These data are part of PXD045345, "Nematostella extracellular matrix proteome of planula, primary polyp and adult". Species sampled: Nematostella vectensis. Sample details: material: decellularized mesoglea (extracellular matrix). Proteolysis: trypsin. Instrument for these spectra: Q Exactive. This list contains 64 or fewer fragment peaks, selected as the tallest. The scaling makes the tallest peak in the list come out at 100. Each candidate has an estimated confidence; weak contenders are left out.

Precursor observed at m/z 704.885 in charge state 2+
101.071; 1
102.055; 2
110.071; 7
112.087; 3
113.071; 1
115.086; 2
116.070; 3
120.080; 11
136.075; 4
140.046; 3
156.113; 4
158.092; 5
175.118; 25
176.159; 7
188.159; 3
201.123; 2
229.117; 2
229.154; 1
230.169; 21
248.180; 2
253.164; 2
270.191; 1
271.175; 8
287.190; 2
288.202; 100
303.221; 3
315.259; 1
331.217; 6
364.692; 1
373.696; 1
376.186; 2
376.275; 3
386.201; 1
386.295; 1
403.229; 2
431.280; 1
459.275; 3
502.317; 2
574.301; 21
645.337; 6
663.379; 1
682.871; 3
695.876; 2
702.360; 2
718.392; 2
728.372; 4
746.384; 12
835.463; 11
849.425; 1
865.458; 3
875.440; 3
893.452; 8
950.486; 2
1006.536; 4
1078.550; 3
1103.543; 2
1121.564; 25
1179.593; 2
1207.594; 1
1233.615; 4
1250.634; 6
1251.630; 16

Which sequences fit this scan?
(tmt)-TQDATFIDLR
Confidence in the match: very strong, 99%
Next best: none close

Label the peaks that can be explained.
101.071 imm. Q
112.087 imm. R-NH3
120.080 imm. F
158.092 y1-NH3
175.118 y1
201.123 internal ID-CO
229.117 internal ID
230.169 whole tag
270.191 y2-H2O
271.175 y2-NH3
288.202 y2
303.221 a1
331.217 b1
376.186 internal FID
386.201 y3-NH3
403.229 y3
431.280 a2
459.275 b2
574.301 b3
645.337 b4
663.379 y5
695.876 p-H2O^2
718.392 a5
728.372 b5-H2O
746.384 b5
835.463 y7
865.458 a6
875.440 b6-H2O
893.452 b6
950.486 y8
1006.536 b7
1078.550 y9
1103.543 b8-H2O
1121.564 b8

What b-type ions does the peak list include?
b1, b2, b3, b4, b5, b6, b7 and b8.

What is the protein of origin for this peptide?
TRAPPC10/Trs130 N-terminal domain-containing protein (NEMVEDRAFT_v1g105297, A7S5C3), residues 289 to 298.

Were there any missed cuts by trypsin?
There are none.

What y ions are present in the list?
y1, y2, y3, y5, y7, y8 and y9.